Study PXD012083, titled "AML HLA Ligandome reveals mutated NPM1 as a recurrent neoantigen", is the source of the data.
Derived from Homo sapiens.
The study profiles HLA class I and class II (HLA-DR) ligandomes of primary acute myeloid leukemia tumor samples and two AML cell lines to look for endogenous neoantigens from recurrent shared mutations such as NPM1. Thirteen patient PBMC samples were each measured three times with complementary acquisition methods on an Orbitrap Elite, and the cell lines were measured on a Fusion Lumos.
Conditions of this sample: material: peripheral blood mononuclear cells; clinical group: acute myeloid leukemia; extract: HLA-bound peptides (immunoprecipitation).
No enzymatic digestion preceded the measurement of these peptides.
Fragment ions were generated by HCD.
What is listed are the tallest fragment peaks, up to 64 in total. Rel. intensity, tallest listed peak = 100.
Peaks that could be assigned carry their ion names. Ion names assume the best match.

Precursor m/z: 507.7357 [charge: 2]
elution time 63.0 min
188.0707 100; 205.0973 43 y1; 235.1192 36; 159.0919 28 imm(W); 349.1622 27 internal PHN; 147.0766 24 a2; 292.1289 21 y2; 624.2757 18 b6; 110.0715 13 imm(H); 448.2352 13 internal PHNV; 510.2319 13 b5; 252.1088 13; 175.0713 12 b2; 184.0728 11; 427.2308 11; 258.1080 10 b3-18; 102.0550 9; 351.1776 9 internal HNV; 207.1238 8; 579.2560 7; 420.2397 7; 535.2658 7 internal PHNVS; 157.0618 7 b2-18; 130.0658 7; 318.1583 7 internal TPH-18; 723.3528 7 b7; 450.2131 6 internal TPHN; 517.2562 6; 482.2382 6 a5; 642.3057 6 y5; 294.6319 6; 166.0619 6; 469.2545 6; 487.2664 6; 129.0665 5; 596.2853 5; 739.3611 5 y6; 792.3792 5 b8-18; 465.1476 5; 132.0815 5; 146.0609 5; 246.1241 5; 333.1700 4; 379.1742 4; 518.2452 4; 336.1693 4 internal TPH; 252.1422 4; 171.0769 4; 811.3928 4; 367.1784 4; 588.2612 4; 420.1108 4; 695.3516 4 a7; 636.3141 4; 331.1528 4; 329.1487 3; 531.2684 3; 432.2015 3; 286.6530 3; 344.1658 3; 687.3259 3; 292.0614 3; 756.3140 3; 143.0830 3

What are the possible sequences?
{"SSTPHNVSW": "99%"}